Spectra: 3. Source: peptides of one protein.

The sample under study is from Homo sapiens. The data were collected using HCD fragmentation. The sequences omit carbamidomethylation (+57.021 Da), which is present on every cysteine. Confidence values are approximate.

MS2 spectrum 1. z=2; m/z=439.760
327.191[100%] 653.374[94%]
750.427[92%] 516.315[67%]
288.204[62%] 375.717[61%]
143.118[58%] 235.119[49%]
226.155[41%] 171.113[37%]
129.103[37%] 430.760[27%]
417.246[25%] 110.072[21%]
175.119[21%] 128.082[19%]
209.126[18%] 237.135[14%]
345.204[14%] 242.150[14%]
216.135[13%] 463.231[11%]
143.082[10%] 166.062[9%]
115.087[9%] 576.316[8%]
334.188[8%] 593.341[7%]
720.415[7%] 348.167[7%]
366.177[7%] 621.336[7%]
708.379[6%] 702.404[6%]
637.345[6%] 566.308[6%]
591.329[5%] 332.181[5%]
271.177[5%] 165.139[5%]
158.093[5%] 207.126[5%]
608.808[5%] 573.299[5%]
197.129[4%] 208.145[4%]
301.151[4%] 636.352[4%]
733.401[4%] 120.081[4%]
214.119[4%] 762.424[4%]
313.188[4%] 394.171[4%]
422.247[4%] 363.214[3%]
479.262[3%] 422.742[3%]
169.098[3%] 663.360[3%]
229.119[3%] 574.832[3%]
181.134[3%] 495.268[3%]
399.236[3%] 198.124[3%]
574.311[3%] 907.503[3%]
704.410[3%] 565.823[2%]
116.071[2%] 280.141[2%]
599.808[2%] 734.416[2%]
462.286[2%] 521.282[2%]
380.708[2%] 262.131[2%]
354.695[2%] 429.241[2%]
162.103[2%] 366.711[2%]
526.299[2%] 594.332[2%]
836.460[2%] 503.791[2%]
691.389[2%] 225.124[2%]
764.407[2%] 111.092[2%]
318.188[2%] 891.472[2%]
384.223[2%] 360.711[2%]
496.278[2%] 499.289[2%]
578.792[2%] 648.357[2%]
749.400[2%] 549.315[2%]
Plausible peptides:
- KPHVEIR	90%
Interpreted peaks: 110.072 immonium H; 158.093 y1-NH3; 175.119 y1; 207.126 internal PH-CO; 208.145 b2-H2O; 209.126 b2-NH3; 226.155 b2; 229.119 internal VE; 235.119 internal PH; 237.135 internal HV; 271.177 y2-NH3; 288.204 y2; 318.188 y5-H2O^2; 327.191 y5^2; 334.188 internal PHV; 345.204 b3-H2O; 348.167 internal HVE-H2O; 363.214 b3; 366.177 internal HVE; 366.711 y6-H2O^2; 375.717 y6^2; 399.236 y3-H2O; 417.246 y3; 430.760 parent-H2O^2; 462.286 b4; 463.231 internal PHVE; 479.262 internal HVEI; 499.289 y4-NH3; 516.315 y4; 576.316 internal PHVEI; 591.329 b5; 636.352 y5-NH3; 653.374 y5; 704.410 b6; 733.401 y6-NH3; 750.427 y6

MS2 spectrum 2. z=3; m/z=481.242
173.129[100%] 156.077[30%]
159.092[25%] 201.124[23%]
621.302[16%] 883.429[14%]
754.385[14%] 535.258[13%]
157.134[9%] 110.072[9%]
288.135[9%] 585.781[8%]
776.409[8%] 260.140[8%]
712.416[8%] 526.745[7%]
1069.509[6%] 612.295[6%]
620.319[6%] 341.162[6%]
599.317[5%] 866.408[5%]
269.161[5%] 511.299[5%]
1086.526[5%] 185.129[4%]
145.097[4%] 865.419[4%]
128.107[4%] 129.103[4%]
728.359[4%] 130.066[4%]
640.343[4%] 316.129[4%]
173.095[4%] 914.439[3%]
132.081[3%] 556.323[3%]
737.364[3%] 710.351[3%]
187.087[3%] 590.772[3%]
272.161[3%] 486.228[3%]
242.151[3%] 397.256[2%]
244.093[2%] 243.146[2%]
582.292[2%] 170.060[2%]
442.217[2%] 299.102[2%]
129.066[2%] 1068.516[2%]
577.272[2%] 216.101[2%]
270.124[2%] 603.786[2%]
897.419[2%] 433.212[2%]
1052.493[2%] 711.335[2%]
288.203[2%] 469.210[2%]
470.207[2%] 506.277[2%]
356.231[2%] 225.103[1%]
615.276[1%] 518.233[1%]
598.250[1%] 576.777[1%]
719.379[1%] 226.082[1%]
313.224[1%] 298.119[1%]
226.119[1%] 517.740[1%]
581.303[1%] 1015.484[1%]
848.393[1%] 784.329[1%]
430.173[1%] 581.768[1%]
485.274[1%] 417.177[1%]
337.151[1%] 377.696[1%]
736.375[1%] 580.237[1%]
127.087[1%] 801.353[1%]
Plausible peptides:
- SLATWENENKIH	99%
Interpreted peaks: 110.072 immonium H; 156.077 y1; 159.092 immonium W; 173.129 a2; 201.124 b2; 226.082 internal EN-H2O; 243.146 internal NK; 244.093 internal EN; 260.140 internal TW-CO; 269.161 y2; 270.124 internal TW-H2O; 272.161 b3; 288.135 internal TW; 298.119 internal WE-H2O; 316.129 internal WE; 356.231 internal NKI; 377.696 y6^2; 397.256 y3; 417.177 internal TWE; 430.173 internal WEN; 433.212 y7-H2O^2; 442.217 y7^2; 485.274 internal ENKI; 511.299 y4; 526.745 y8-NH3^2; 535.258 y8^2; 576.777 y9-H2O^2; 577.272 y9-NH3^2; 585.781 y9^2; 612.295 y10-H2O^2; 621.302 y10^2; 640.343 y5; 736.375 y6-H2O; 737.364 y6-NH3; 754.385 y6; 865.419 y7-H2O; 866.408 y7-NH3; 883.429 y7; 1069.509 y8
Apparently also in the isolation window: ALGVNAM(+15.99)LR (2+, m/z 480.77): 185.129 b2; 242.151 b3; 288.203 y2; 506.277 y4; 620.319 y5; 776.409 y7

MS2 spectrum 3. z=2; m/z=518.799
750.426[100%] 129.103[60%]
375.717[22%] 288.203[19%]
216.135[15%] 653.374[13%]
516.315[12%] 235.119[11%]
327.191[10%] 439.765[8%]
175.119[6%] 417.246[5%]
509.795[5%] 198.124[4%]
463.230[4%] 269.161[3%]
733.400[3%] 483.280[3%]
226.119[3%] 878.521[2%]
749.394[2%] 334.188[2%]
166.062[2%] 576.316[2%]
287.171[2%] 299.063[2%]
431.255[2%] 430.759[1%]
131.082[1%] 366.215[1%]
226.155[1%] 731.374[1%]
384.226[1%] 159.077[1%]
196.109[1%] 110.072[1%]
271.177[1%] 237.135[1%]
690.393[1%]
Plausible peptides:
- ASKPHVEIR	99%
Interpreted peaks: 110.072 immonium H; 131.082 a2; 159.077 b2; 175.119 y1; 198.124 internal SK-H2O; 216.135 internal SK; 226.155 internal KP; 235.119 internal PH; 237.135 internal HV; 269.161 b3-H2O; 271.177 y2-NH3; 287.171 b3; 288.203 y2; 327.191 y5^2; 334.188 internal PHV; 366.215 b4-H2O; 375.717 y6^2; 384.226 b4; 417.246 y3; 430.759 y7-H2O^2; 431.255 y7-NH3^2; 439.765 y7^2; 463.230 internal PHVE; 483.280 y8^2; 509.795 parent-H2O^2; 516.315 y4; 576.316 internal PHVEI; 653.374 y5; 733.400 y6-NH3; 749.394 b7; 750.426 y6; 878.521 y7

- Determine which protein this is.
  Cellular retinoic acid-binding protein 1 (CRABP1, P29762).

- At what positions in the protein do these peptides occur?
  ASKPHVEIR (37-45), KPHVEIR (39-45), SLATWENENKIH (84-95).

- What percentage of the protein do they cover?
  A total of 21 of 137 residues (15%).